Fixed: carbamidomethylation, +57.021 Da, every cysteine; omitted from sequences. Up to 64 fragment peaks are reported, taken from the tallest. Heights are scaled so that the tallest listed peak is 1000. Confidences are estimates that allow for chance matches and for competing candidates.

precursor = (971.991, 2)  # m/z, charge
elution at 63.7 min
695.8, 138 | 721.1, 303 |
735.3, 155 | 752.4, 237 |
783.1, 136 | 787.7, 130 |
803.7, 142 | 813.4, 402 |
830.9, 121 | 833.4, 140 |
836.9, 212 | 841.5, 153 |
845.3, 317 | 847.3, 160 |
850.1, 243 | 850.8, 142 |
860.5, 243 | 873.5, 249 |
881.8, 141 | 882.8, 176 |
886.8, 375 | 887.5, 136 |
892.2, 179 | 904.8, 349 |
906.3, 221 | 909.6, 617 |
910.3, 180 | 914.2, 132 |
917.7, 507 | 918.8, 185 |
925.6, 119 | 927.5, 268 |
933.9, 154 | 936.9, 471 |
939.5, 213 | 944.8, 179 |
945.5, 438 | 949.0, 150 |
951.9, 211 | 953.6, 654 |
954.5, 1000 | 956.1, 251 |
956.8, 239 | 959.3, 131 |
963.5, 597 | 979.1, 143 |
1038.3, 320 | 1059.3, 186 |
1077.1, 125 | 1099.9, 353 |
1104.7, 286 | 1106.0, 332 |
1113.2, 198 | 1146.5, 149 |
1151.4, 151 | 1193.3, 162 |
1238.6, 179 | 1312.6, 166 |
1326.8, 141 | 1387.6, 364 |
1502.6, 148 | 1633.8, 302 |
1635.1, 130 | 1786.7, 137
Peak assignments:
y12+: 1387.6
y15++: 850.8
y17++: 936.9
b16+: 1633.8
y11-H2O+: 1312.6
Proposed peptides:
* ATAVVNGEFKDVSLSDYK: weak, 60%
* other: weak, 40%
Precursor neutral mass: 1941.967 Da

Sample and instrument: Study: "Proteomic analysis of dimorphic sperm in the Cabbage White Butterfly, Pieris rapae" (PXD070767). Organism(s): Pieris rapae rapae. Digestion: trypsin. Mass spectrometer Orbitrap Fusion Lumos, fragmentation CID. MS2 resolution: low (0.5 m/z tolerance).